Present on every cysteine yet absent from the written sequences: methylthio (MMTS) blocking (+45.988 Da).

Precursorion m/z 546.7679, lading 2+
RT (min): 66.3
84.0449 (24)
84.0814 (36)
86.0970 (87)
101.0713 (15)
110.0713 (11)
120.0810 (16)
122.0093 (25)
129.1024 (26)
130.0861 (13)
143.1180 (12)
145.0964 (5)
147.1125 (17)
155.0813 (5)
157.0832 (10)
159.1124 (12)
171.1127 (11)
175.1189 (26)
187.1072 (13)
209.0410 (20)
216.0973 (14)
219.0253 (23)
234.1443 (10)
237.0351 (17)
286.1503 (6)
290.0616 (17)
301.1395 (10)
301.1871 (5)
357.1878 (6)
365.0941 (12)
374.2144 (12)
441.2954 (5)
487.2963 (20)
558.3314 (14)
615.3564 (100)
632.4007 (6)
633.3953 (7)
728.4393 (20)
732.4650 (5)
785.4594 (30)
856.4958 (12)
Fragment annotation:
175.1189 y1
374.2144 y3
487.2963 y4
558.3314 y5
615.3564 y6
728.4393 y7
785.4594 y8
856.4958 y9
237.0351 b2
365.0941 b4
286.1503 y2-17
357.1878 y3-17
219.0253 b2-18
290.0616 b3-18
122.0093 a1
209.0410 a2
143.1180 int(GL-28)
171.1127 int(GL)
216.0973 int(SAG)
84.0449 imm Q-17
86.0970 imm L/I
101.0713 imm Q
Leading candidate: CSAGLGALAQR (confidence 0.99)
PTMs: only the fixed ones
Chemical formula: C43H77N15O14S2
Calculated mass: 1091.5216 Da
Precursor error: -0.3 ppm
Matched intensity: 71%
Bond coverage: 8 of 10
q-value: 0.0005
Source protein: BTB/POZ domain-containing protein KCTD5 (KCTD5, Q9NXV2)
Taxon: Homo sapiens
Residues whose order the peaks leave open: C1-S2, A9-Q10

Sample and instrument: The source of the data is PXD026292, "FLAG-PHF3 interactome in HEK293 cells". Sample origin: Homo sapiens. The sample: strain: HEK293T; material: cells (anti-FLAG immunoprecipitate); treatment: empty vector control; time: 48 h after transfection; extract: glycine eluate, trypsin digest. For digestion, trypsin was used. Instrument: Q Exactive; fragmentation: HCD.